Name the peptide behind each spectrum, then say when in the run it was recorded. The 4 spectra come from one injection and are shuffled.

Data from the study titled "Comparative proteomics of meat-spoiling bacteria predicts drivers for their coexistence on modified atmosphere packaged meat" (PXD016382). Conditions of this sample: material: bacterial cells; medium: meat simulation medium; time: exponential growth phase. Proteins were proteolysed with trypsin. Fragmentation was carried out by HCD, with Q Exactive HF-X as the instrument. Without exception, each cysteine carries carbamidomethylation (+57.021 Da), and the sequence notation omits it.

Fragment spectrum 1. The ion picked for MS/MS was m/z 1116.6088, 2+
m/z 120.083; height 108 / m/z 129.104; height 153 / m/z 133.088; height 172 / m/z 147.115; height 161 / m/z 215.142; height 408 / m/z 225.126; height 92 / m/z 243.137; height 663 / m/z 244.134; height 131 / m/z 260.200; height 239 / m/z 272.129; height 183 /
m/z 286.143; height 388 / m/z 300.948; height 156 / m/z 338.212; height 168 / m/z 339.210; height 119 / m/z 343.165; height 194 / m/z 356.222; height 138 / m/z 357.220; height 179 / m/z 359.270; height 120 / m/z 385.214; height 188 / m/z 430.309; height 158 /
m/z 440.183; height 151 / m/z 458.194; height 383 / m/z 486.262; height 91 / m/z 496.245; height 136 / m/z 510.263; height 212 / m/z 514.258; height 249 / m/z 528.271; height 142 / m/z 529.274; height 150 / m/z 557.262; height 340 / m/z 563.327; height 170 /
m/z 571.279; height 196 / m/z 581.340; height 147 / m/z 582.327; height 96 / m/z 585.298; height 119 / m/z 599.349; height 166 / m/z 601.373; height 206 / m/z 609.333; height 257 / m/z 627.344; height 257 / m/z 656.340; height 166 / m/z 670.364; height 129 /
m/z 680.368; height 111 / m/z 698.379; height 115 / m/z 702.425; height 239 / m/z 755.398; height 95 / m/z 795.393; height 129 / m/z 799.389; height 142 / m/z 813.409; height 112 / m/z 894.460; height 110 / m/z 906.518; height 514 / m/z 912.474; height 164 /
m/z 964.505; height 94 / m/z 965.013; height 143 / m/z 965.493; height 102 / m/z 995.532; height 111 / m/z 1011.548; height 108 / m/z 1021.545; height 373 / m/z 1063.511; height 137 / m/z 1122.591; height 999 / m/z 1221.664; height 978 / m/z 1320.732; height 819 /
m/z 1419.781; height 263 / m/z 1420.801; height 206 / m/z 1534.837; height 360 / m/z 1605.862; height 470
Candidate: ELLN[Deamidated]GVADVVVTDGFTGNAVLK
Assignment confidence: near certain
Next best: nothing close
Fragment assignments: 147.12 is y1; 260.20 is y2; 359.27 is y3; 430.31 is y4; 601.37 is y6; 702.43 is y7; 906.52 is y9; 1021.55 is y10; 1122.59 is y11; 1221.66 is y12; 1320.73 is y13; 1534.84 is y15; 1605.86 is y16; 995.53 is y20++; 243.14 is b2; 356.22 is b3; 528.27 is b5; 627.34 is b6; 698.38 is b7; 813.41 is b8; 912.47 is b9; 1011.55 is b10; 129.10 is y1-H2O; 225.13 is b2-H2O; 338.21 is b3-H2O; 510.26 is b5-H2O; 609.33 is b6-H2O; 680.37 is b7-H2O; 795.39 is b8-H2O; 894.46 is b9-H2O; 215.14 is a2; 599.35 is a6; 272.13 is internal N[Deamidated]GV; 286.14 is internal LN[Deamidated]G; 343.17 is internal N[Deamidated]GVA; 385.21 is internal LN[Deamidated]GV; 120.08 is immonium F
Recorded at 60.9 min

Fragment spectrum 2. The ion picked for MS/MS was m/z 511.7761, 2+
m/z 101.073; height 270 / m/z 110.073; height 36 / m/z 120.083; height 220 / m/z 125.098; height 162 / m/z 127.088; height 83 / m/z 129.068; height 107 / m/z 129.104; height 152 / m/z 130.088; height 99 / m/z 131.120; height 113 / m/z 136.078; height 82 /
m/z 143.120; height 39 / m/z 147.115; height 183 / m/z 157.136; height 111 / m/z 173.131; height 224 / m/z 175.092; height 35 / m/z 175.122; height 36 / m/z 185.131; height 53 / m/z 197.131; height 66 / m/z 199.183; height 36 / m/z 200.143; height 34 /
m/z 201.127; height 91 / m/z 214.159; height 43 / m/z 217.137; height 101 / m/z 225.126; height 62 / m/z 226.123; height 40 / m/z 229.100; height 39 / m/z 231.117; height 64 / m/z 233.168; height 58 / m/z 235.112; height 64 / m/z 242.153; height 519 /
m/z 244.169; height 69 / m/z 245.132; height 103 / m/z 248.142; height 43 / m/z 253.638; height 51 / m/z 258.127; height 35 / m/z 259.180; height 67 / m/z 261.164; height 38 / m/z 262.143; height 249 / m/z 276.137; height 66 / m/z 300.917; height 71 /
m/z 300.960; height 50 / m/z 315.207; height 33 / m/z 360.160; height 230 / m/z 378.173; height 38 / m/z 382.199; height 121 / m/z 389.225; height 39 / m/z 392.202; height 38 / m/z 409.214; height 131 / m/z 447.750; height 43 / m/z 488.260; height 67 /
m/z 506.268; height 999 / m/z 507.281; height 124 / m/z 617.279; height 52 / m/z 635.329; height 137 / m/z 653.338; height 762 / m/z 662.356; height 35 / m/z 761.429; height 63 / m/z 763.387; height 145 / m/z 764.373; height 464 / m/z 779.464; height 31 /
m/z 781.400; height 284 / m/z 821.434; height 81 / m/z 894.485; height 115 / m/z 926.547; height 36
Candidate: GAIQFPFDK
Assignment confidence: near certain
Next best: nothing close
Fragment assignments: 147.12 is y1; 262.14 is y2; 409.21 is y3; 506.27 is y4; 253.64 is y4++; 653.34 is y5; 781.40 is y6; 894.49 is y7; 447.75 is y7++; 129.07 is b2; 242.15 is b3; 129.10 is y1-H2O; 130.09 is y1-NH3; 488.26 is y4-H2O; 635.33 is y5-H2O; 763.39 is y6-H2O; 764.37 is y6-NH3; 382.20 is y6-H2O++; 101.07 is a2; 214.16 is a3; 157.14 is internal AI-CO; 185.13 is internal AI; 217.14 is internal FP-CO; 245.13 is internal FP; 248.14 is internal QF-CO; 276.14 is internal QF; 360.16 is internal PFD; 389.23 is internal IQF; 392.20 is internal FPF; 120.08 is immonium F
Recorded at 51.9 min

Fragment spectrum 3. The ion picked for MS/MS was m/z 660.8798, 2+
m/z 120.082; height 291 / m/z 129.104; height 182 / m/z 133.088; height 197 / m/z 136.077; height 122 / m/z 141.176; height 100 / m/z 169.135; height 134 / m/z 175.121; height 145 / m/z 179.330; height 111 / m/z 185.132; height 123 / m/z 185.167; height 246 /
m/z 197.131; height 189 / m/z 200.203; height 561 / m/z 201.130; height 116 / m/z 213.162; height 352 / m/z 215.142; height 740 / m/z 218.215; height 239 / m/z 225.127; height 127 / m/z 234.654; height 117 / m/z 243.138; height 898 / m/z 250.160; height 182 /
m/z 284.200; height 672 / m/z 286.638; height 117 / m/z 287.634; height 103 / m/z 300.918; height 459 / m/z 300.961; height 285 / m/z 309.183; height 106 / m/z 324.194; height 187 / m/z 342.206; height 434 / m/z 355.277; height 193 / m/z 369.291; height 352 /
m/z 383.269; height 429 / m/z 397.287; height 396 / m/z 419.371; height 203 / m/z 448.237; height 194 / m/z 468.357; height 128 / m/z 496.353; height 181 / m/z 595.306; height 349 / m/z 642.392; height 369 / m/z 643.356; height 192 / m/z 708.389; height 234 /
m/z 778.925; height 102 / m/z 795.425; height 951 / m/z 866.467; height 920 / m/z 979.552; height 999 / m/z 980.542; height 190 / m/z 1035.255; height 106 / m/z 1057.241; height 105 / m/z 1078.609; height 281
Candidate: ELVLASLFMAAR
Assignment confidence: near certain
Next best: nothing close
Fragment assignments: 175.12 is y1; 448.24 is y4; 595.31 is y5; 708.39 is y6; 795.43 is y7; 866.47 is y8; 979.55 is y9; 1078.61 is y10; 243.14 is b2; 342.21 is b3; 225.13 is b2-H2O; 324.19 is b3-H2O; 215.14 is a2; 185.13 is internal LA; 185.17 is internal LV-CO; 213.16 is internal LV; 284.20 is internal VLA; 397.29 is internal LVLA; 120.08 is immonium F
Recorded at 66.2 min

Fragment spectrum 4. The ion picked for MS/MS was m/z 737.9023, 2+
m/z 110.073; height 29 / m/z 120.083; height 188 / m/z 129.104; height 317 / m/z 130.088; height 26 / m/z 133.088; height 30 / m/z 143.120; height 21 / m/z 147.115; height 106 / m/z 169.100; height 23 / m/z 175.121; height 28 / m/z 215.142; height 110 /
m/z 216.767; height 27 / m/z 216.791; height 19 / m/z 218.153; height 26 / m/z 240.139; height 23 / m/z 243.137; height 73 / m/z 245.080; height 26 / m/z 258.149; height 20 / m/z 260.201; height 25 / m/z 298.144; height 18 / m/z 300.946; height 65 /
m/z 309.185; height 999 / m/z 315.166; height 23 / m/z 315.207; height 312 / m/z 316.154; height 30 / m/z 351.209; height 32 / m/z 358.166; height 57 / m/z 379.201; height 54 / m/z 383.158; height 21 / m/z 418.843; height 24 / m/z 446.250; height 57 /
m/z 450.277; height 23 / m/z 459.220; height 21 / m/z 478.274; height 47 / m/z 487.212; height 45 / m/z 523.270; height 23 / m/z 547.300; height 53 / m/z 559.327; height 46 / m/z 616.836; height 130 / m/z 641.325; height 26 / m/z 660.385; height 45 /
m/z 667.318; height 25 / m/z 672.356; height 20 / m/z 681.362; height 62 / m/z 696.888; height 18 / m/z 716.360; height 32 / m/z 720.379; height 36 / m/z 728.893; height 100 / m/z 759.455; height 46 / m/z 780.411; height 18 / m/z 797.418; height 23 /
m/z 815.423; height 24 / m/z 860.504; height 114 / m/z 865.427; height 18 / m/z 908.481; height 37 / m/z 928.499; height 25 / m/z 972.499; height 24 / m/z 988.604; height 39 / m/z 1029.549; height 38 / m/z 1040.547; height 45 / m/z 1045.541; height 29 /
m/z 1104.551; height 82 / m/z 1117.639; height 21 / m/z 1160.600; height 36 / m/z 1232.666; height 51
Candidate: LEDEKTVITMPAK
Assignment confidence: near certain
Next best: nothing close
Fragment assignments: 147.12 is y1; 218.15 is y2; 315.21 is y3; 446.25 is y4; 547.30 is y5; 660.39 is y6; 759.46 is y7; 860.50 is y8; 988.60 is y9; 1117.64 is y10; 559.33 is y10++; 1232.67 is y11; 616.84 is y11++; 681.36 is y12++; 243.14 is b2; 358.17 is b3; 487.21 is b4; 716.36 is b6; 815.42 is b7; 928.50 is b8; 1029.55 is b9; 1160.60 is b10; 129.10 is y1-H2O; 130.09 is y1-NH3; 672.36 is y12-H2O++; 797.42 is b7-H2O; 215.14 is a2; 728.89 is parent-H2O++; 169.10 is internal PA; 240.14 is internal EK-H2O; 245.08 is internal ED; 258.15 is internal EK
Recorded at 47.4 min